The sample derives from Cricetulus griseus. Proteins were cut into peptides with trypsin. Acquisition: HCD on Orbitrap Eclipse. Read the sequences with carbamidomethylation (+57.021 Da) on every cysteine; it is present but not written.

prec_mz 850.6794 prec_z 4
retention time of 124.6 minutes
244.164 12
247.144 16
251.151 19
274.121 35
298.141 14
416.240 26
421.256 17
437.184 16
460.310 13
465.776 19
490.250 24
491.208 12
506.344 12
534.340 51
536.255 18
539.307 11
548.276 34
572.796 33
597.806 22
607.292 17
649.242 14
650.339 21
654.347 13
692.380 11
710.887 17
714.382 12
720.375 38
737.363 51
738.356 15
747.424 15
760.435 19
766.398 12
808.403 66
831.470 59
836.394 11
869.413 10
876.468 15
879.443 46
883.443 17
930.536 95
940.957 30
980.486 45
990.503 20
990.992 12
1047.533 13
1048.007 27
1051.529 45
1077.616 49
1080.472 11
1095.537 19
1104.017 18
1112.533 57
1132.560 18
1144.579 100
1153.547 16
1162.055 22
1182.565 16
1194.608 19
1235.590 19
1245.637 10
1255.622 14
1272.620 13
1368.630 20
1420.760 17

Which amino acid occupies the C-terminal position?
K (lysine).

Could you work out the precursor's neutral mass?
From (m/z − 1.00728) × 4 we get 3398.688 Da.

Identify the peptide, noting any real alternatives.
IHLGIPEAVFVEDVDSFMKQPGNETADTVLK
Conf.: 99%

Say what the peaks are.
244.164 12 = ?
247.144 16 = int(VF)
251.151 19 = b2
274.121 35 = ?
298.141 14 = int(PEA)
416.240 26 = b8++
421.256 17 = b4
437.184 16 = ?
460.310 13 = y4
465.776 19 = b9++
490.250 24 = ?
491.208 12 = ?
506.344 12 = a5
534.340 51 = b5
536.255 18 = ?
539.307 11 = b10++
548.276 34 = ?
572.796 33 = y11++
597.806 22 = ?
607.292 17 = ?
649.242 14 = ?
650.339 21 = ?
654.347 13 = ?
692.380 11 = ?
710.887 17 = b13++
714.382 12 = ?
720.375 38 = ?
737.363 51 = ?
738.356 15 = ?
747.424 15 = y7
760.435 19 = b7
766.398 12 = y14++
808.403 66 = ?
831.470 59 = b8
836.394 11 = ?
869.413 10 = ?
876.468 15 = y8
879.443 46 = ?
883.443 17 = y16++
930.536 95 = b9
940.957 30 = y17++
980.486 45 = ?
990.503 20 = y9
990.992 12 = ?
1047.533 13 = y10
1048.007 27 = y19++
1051.529 45 = ?
1077.616 49 = b10
1080.472 11 = ?
1095.537 19 = ?
1104.017 18 = y20-NH3++
1112.533 57 = y20++
1132.560 18 = ?
1144.579 100 = y11
1153.547 16 = y21-NH3++
1162.055 22 = y21++
1182.565 16 = ?
1194.608 19 = ?
1235.590 19 = y22++
1245.637 10 = ?
1255.622 14 = y12-NH3
1272.620 13 = y12
1368.630 20 = ?
1420.760 17 = b13
Another precursor seems to contribute: LCYVALDFEQEMATAASSSSLEK [z=3] - 274.121 [b2], 437.184 [b3], 536.255 [b4], 607.292 [b5], 650.339 [y6], 720.375 [b6], 737.363 [y7], 808.403 [y8], 879.443 [y9], 980.486 [y10], 1051.529 [y11], 1182.565 [y12]